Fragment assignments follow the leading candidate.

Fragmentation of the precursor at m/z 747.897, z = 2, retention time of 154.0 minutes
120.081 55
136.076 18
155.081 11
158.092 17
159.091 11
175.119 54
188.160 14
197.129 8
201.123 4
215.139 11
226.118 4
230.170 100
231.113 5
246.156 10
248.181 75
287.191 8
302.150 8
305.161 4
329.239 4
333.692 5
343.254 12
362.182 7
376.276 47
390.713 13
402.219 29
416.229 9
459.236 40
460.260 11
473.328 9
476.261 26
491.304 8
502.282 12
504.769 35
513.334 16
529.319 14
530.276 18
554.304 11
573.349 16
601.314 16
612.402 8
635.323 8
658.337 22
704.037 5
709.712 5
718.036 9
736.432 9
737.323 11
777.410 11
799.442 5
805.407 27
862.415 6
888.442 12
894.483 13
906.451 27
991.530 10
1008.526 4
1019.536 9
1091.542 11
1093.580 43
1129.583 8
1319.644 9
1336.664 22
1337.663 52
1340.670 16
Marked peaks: tag ion (230.170), imm F (120.081), y1 (175.119), y11 (1093.580), b3 (459.236), b2 (402.219), b8 (906.451), b7 (805.407), y4 (476.261), b6 (658.337), b4 (530.276), y1-NH3 (158.092), b5 (601.314), y8 (894.483), b8-H2O (888.442), a4 (502.282), a7 (777.410), b9 (1019.536), b1 (287.191), int PGF (302.150), y3-NH3 (362.182), y2-NH3 (305.161)
Peptide: [+229.1629]-GDGAAGFTLPGFR
Est. probability: 99%
Modifications: a TMT 6/10/11-plex tag on the N-terminus
Calculated mass: 1493.7830 Da
Intensity explained: 49%
From protein: Macrophage-stimulating protein receptor (MST1R, Q04912)
Protein's organism: Homo sapiens
Stretches of unproven order: P10-F12

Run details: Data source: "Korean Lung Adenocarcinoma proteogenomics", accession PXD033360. organism=Homo sapiens. Recorded for this sample: material: lung tissue; clinical group: never-smoker lung adenocarcinoma without EGFR or ALK alteration; extract: tryptic peptides, high-pH reversed-phase fraction, global proteome; fraction: 5. The enzyme used for digestion was trypsin. Note that the data were acquired on Q Exactive with HCD fragmentation.